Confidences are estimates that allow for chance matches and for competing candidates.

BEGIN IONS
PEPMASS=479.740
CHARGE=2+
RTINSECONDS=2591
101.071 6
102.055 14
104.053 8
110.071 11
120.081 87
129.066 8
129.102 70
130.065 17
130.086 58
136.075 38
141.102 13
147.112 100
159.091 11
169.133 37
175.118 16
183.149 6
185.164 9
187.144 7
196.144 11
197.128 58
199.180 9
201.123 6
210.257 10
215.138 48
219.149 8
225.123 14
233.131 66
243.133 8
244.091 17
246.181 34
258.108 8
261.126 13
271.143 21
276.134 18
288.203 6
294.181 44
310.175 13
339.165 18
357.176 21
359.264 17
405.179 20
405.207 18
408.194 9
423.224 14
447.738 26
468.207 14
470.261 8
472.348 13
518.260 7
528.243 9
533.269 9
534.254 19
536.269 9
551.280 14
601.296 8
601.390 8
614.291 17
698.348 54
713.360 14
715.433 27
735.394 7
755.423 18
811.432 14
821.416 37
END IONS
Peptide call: M(ox)LFQEFK
Confidence: very strong
Modified residues: oxidation on M1 | Formula: C45H67N9O12S | Calculated mass: 957.4630 Da | Share of listed intensity explained: 52% | Backbone bonds with an ion: 6 of 6 | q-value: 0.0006 | Neutral mass: 957.465 Da | Residues the ladder does not order: none
Interpreted peaks: {"101.071": "immonium Q", "102.055": "immonium E", "104.053": "immonium M", "120.081": "immonium F", "129.102": "y(1)-H2O", "130.086": "y(1)-NH3", "147.112": "y(1)", "197.128": "b(2)-CH4SO", "233.131": "a(2)", "261.126": "b(2)", "294.181": "y(2)", "405.179": "int. FQE", "408.194": "b(3)", "423.224": "y(3)", "447.738": "prec-CH4SO²⁺", "518.260": "int. LFQE", "533.269": "y(4)-H2O", "534.254": "y(4)-NH3", "551.280": "y(4)", "601.296": "b(5)-CH4SO", "698.348": "y(5)", "811.432": "y(6)"}

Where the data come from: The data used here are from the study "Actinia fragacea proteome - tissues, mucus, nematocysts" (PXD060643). The analysed material came from Actinia fragacea. Sample details: material: nematocysts; extract: SDT buffer protein extract, trypsin digest. Digested with trypsin. MS/MS acquired on Q Exactive HF.